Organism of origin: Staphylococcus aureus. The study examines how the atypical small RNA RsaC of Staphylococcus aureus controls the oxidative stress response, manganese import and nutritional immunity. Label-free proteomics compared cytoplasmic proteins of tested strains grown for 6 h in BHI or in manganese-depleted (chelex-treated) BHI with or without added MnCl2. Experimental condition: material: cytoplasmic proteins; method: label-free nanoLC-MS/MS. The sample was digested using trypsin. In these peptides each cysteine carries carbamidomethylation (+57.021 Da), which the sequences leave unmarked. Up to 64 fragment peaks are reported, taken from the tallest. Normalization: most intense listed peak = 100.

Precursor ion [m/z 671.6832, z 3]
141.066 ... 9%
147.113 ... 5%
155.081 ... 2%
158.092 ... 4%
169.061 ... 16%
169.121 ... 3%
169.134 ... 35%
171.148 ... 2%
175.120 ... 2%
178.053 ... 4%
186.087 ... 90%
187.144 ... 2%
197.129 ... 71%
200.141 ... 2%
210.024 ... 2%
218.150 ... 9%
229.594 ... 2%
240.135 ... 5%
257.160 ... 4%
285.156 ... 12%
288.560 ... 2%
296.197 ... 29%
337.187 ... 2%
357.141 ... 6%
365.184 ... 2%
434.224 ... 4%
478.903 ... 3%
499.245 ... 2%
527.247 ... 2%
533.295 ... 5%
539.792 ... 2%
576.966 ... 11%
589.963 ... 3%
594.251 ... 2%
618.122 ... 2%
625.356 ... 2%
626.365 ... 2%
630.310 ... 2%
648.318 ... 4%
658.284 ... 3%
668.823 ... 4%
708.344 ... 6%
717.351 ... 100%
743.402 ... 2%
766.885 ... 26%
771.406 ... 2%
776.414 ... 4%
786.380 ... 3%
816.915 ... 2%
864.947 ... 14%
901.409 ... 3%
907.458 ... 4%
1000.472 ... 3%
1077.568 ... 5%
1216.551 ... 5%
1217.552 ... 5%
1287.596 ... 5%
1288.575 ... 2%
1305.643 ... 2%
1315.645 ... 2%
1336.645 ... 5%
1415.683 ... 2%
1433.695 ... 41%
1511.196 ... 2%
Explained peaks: y1 = 147.113, y2 = 218.150, y4 = 434.224, y5 = 533.295, y6 = 648.318, y7 = 776.414, y8 = 907.458, y10 = 1077.568, y13 = 1336.645, y13^2+ = 668.823, y14 = 1433.695, y14^2+ = 717.351, y15^2+ = 766.885, y17^2+ = 864.947, y17^3+ = 576.966, b2 = 186.087, b3 = 285.156, y2-18 = 200.141, y6-18 = 630.310, y14-18 = 1415.683, y14-18^2+ = 708.344, b2-17 = 169.061, b4-17 = 365.184, a2 = 158.092, a3 = 257.160, int. PG = 155.081, int. VP-28 = 169.134, int. VP = 197.129, int. VPV = 296.197, int. PGSD = 357.141, int. PGSDGL = 527.247
Putative peptide: ANVPVVPGSDGLMKDVSEAK (confidence 99%)
Mods: none
Chemical formula: C86H145N23O30S
Theoretical neutral mass: 2012.0248 Da
Error: +1.5 ppm
Explained intensity: 85%
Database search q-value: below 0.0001
Measured neutral mass: 2012.028 Da
Residues the ladder does not order: A1-N2, P4-V5, G8-D10, G11-L12, S17-E18